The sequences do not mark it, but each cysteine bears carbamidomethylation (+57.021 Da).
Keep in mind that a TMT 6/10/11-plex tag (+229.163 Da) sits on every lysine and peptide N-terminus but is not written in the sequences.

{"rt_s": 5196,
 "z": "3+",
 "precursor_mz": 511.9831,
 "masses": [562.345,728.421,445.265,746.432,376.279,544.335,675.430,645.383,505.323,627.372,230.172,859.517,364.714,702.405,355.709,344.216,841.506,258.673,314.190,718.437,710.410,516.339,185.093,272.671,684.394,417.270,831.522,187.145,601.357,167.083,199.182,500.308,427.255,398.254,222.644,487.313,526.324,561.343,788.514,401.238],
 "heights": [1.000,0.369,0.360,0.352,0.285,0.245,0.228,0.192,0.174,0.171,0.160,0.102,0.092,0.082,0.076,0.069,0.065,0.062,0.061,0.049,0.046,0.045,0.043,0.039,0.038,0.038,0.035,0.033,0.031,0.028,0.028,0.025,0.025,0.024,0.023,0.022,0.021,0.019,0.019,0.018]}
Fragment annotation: 376.279 y(1) | 505.323 y(2) | 562.345 y(3) | 675.430 y(4) | 788.514 y(5) | 344.216 b(1) | 445.265 b(2) | 544.335 b(3) | 645.383 b(4) | 746.432 b(5) | 859.517 b(6) | 487.313 y(2)-18 | 272.671 y(3)-18^2 | 427.255 b(2)-18 | 526.324 b(3)-18 | 627.372 b(4)-18 | 728.421 b(5)-18 | 841.506 b(6)-18 | 417.270 a(2) | 516.339 a(3) | 718.437 a(5) | 831.522 a(6) | 230.172 tag ion
Best candidate: NTVTTLIGEK (confident)
PTMs: only the fixed ones | Precursor error: +6.2 ppm | Intensity explained: 85% | Order not fixed by the main ion series: none

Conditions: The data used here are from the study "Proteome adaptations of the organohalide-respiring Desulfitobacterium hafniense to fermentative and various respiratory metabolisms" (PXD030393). Sample organism: Desulfitobacterium hafniense DCB-2. Sample conditions: strain: DCB-2; material: cells; extract: OFF-Gel peptide fraction; fraction: 07. Proteins were digested with trypsin. The fragmentation method was HCD, and the measurements were made on Orbitrap Fusion Lumos.